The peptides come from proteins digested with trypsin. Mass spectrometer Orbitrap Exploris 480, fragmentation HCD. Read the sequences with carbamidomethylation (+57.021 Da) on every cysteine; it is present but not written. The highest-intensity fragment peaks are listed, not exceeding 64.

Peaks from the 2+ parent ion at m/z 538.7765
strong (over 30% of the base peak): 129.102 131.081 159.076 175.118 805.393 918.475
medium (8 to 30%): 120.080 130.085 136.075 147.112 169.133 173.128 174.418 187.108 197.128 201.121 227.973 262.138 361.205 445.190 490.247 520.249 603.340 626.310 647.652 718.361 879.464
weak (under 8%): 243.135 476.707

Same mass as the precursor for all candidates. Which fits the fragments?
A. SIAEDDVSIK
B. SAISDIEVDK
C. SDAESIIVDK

B, peptide SAISDIEVDK. b and y ions matched in the spectrum: 3 for A, 9 for B and 3 for C.

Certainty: 99%
Marked peaks: 805.393 is y7 | 131.081 is a2 | 159.076 is b2 | 918.475 is y8 | 129.102 is y1-H2O | 201.121 is IS internal | 718.361 is y6 | 173.128 is IS-CO internal | 147.112 is y1 | 130.085 is y1-NH3 | 603.340 is y5 | 361.205 is y3 | 490.247 is y4 | 445.190 is SDIE internal | 262.138 is y2 | 243.135 is IE internal